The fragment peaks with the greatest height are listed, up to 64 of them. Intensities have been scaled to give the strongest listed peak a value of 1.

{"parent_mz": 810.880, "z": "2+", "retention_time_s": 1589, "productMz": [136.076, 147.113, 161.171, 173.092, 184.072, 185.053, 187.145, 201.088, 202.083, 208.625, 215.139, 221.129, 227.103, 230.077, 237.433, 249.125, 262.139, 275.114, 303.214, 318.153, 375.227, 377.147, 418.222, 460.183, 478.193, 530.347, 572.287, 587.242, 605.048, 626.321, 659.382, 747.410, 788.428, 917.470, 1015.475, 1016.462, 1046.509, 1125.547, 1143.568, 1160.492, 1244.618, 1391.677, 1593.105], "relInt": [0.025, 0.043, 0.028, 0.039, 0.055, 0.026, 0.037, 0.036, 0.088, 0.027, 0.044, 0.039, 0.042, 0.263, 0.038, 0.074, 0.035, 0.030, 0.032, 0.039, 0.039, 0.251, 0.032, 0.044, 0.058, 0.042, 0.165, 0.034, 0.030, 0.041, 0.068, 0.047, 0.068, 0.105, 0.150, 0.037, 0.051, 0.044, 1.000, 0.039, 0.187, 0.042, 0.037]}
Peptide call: NDFTPEEEEQVRK (near certain)
Mods: none | Monoisotopic mass: 1619.7427 Da | Bonds covered: 10 of 12 | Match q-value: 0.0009 | Measured neutral mass: 1619.745 Da | Stretches of unproven order: N1-D2, Q10-V11
Peak assignments:
y9	1143.57
b2	230.08
b3	377.15
y10	1244.62
y9++	572.29
y7	917.47
a2	202.08
internal FT	249.13
y6	788.43
y5	659.38
b4	478.19
y8	1046.51
b4-H2O	460.18
y9-H2O	1125.55
y1	147.11
y4	530.35
internal PE	227.10
y11	1391.68
internal FT-CO	221.13
y2	303.21

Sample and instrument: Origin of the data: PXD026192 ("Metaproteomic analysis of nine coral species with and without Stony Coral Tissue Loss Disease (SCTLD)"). Experimental condition: organism: Pseudodiploria strigosa; material: coral nubbin (tissue with skeleton). Proteins were cut into peptides with trypsin. Spectrometer: Orbitrap Fusion Lumos.